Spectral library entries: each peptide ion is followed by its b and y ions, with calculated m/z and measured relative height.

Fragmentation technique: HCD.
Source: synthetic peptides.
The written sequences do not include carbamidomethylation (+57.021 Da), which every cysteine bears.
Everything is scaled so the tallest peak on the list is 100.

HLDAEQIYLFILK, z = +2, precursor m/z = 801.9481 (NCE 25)
m/z=147.113 | RelativeIntensity=13 | ion=y1
m/z=251.150 | RelativeIntensity=87 | ion=b2
m/z=260.197 | RelativeIntensity=25 | ion=y2
m/z=366.177 | RelativeIntensity=17 | ion=b3
m/z=373.281 | RelativeIntensity=12 | ion=y3
m/z=404.203 | RelativeIntensity=1 | ion=b7++
m/z=437.214 | RelativeIntensity=9 | ion=b4
m/z=485.735 | RelativeIntensity=13 | ion=b8++
m/z=520.349 | RelativeIntensity=14 | ion=y4
m/z=542.277 | RelativeIntensity=26 | ion=b9++
m/z=566.257 | RelativeIntensity=11 | ion=b5
m/z=615.811 | RelativeIntensity=24 | ion=b10++
m/z=633.433 | RelativeIntensity=6 | ion=y5
m/z=672.353 | RelativeIntensity=12 | ion=b11++
m/z=694.315 | RelativeIntensity=9 | ion=b6
m/z=728.895 | RelativeIntensity=3 | ion=b12++
m/z=733.419 | RelativeIntensity=4 | ion=y12++
m/z=796.497 | RelativeIntensity=17 | ion=y6
m/z=807.400 | RelativeIntensity=18 | ion=b7
m/z=909.581 | RelativeIntensity=9 | ion=y7
m/z=970.463 | RelativeIntensity=14 | ion=b8
m/z=1037.639 | RelativeIntensity=13 | ion=y8
m/z=1083.547 | RelativeIntensity=22 | ion=b9
m/z=1166.682 | RelativeIntensity=11 | ion=y9
m/z=1230.615 | RelativeIntensity=32 | ion=b10
m/z=1237.719 | RelativeIntensity=17 | ion=y10
m/z=1343.699 | RelativeIntensity=25 | ion=b11
m/z=1352.746 | RelativeIntensity=100 | ion=y11
m/z=1456.783 | RelativeIntensity=11 | ion=b12
m/z=1465.830 | RelativeIntensity=24 | ion=y12

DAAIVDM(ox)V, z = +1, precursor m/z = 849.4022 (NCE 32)
m/z=187.071 | RelativeIntensity=23 | ion=b2
m/z=258.108 | RelativeIntensity=100 | ion=b3
m/z=265.122 | RelativeIntensity=20 | ion=y2
m/z=371.193 | RelativeIntensity=32 | ion=b4
m/z=380.149 | RelativeIntensity=16 | ion=y3
m/z=470.261 | RelativeIntensity=6 | ion=b5
m/z=479.217 | RelativeIntensity=5 | ion=y4
m/z=585.288 | RelativeIntensity=3 | ion=b6
m/z=592.301 | RelativeIntensity=1 | ion=y5

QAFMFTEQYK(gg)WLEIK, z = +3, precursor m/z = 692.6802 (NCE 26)
m/z=147.113 | RelativeIntensity=24 | ion=y1
m/z=200.103 | RelativeIntensity=21 | ion=b2
m/z=260.197 | RelativeIntensity=35 | ion=y2
m/z=347.171 | RelativeIntensity=11 | ion=b3
m/z=389.239 | RelativeIntensity=24 | ion=y3
m/z=465.774 | RelativeIntensity=15 | ion=y6++
m/z=502.324 | RelativeIntensity=22 | ion=y4
m/z=547.306 | RelativeIntensity=19 | ion=y7++
m/z=611.335 | RelativeIntensity=11 | ion=y8++
m/z=675.856 | RelativeIntensity=11 | ion=y9++
m/z=688.403 | RelativeIntensity=49 | ion=y5
m/z=726.380 | RelativeIntensity=56 | ion=y10++
m/z=799.914 | RelativeIntensity=100 | ion=y11++
m/z=865.435 | RelativeIntensity=48 | ion=y12++
m/z=930.541 | RelativeIntensity=26 | ion=y6
m/z=938.969 | RelativeIntensity=39 | ion=y13++
m/z=974.487 | RelativeIntensity=10 | ion=y14++
m/z=1093.604 | RelativeIntensity=27 | ion=y7
m/z=1146.492 | RelativeIntensity=4 | ion=b9
m/z=1221.663 | RelativeIntensity=12 | ion=y8
m/z=1350.705 | RelativeIntensity=6 | ion=y9

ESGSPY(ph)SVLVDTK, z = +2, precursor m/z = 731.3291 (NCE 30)
m/z=147.113 | RelativeIntensity=7 | ion=y1
m/z=217.082 | RelativeIntensity=1 | ion=b2
m/z=248.160 | RelativeIntensity=23 | ion=y2
m/z=361.135 | RelativeIntensity=1 | ion=b4
m/z=363.187 | RelativeIntensity=17 | ion=y3
m/z=462.256 | RelativeIntensity=9 | ion=y4
m/z=551.265 | RelativeIntensity=100 | ion=y9++
m/z=575.340 | RelativeIntensity=10 | ion=y5
m/z=594.781 | RelativeIntensity=12 | ion=y10++
m/z=674.408 | RelativeIntensity=2 | ion=y6
m/z=761.440 | RelativeIntensity=7 | ion=y7
m/z=1004.470 | RelativeIntensity=5 | ion=y8
m/z=1101.523 | RelativeIntensity=33 | ion=y9
m/z=1188.555 | RelativeIntensity=2 | ion=y10